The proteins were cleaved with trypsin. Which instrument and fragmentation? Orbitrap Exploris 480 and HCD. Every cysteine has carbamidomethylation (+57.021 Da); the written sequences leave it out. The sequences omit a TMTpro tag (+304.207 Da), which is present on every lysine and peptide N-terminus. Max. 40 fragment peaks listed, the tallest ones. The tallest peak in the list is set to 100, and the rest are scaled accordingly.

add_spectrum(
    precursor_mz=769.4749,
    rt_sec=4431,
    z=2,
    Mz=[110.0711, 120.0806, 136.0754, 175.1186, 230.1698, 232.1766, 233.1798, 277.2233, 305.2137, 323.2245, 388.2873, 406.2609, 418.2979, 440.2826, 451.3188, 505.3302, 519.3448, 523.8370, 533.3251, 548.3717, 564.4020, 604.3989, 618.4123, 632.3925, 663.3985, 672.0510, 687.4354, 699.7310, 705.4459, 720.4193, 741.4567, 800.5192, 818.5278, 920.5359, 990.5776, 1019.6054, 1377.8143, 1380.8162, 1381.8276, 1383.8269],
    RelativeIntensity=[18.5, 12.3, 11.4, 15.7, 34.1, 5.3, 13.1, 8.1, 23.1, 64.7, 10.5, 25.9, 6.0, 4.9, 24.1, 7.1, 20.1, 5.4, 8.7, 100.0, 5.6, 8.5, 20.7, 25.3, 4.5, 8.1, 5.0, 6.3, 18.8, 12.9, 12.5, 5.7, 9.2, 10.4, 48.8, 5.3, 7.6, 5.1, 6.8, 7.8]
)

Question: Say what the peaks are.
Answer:
* 305.21 = whole tag
* 406.26 = b1
* 451.32 = y1
* 519.34 = b2
* 548.37 = y2
* 618.41 = b3
* 663.40 = y3
* 687.44 = b4-H2O
* 705.45 = b4
* 720.42 = y4
* 800.52 = b5-H2O
* 818.53 = b5
* 920.54 = y6
* 990.58 = b7
* 1019.61 = y7

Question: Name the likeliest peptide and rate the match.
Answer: TIVSIGDPK
Conf.: 99%
Could also be: n/a

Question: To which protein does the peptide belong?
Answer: Serine/threonine-protein kinase PAK 2 (PAK2, Q13177), residues 238 to 246.

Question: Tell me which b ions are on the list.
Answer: b1, b2, b3, b4, b5 and b7.